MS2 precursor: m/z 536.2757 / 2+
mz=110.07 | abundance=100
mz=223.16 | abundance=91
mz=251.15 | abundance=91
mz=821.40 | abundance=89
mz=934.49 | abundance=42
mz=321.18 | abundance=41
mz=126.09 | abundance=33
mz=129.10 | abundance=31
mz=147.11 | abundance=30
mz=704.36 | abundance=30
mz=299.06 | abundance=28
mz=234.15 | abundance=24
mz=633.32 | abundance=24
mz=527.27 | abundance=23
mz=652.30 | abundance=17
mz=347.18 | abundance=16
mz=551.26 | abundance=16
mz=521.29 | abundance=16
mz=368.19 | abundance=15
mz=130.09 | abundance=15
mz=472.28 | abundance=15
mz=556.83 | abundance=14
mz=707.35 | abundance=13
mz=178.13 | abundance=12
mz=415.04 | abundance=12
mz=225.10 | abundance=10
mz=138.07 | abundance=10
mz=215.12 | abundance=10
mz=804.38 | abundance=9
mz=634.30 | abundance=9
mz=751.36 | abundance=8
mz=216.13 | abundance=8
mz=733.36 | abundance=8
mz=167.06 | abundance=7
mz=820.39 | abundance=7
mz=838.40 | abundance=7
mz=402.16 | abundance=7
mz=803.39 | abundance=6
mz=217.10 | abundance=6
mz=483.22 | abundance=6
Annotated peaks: 147.11 -> y1 +K; 234.15 -> y2 +S; 321.18 -> y3 +S; 521.29 -> y5 +TV; 707.35 -> y7 +AD; 821.40 -> y8 +N; 934.49 -> y9 +L; 251.15 -> b2 +HL; 551.26 -> b5 +NAD; 652.30 -> b6 +T; 838.40 -> b8 +VS; 129.10 -> y1-H2O; 130.09 -> y1-NH3; 216.13 -> y2-H2O; 803.39 -> y8-H2O; 804.38 -> y8-NH3; 347.18 -> b3-H2O; 634.30 -> b6-H2O; 733.36 -> b7-H2O; 820.39 -> b8-H2O; 223.16 -> a2; 527.27 -> precursor-H2O++; 402.16 -> int. NADT; 110.07 -> imm. H
Peptide matches: {"HLNADTVSSK": "confident"}
Calculated monoisotopic mass: 1070.5356 Da
Explained intensity: 75%
Cleavages seen: 8 of 9
Species: Homo sapiens
Order taken from the database: A4-D5

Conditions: Organism: Homo sapiens. Experimental condition: material: colorectal tissue, microdissected cells (FFPE); clinical group: adenoma. MS/MS fragmentation: HCD.